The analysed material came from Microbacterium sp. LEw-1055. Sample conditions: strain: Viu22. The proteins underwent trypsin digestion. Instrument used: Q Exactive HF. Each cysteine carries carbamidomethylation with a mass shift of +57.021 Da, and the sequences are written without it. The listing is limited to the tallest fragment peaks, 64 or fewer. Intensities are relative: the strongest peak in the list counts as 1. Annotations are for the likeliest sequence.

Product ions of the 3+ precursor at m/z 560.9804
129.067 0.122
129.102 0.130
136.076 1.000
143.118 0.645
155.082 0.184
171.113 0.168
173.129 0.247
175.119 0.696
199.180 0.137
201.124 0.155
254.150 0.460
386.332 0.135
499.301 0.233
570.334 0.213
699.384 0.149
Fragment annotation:
m/z 175.12: y1 +R
m/z 499.30: y5
m/z 570.33: y6 +A
m/z 699.38: y7 +E
m/z 171.11: b2 +GI
m/z 254.15: b3-H2O
m/z 143.12: a2
m/z 129.07: AG internal
m/z 155.08: PG internal
m/z 173.13: TV-CO internal
m/z 201.12: TV internal
Rank 1: GITVVPGSGTLEAGPAVR
Probability correct: 90%
Modified residues: none; Formula: C73H125N21O24; Explained intensity: 70%; Neutral mass: 1679.919 Da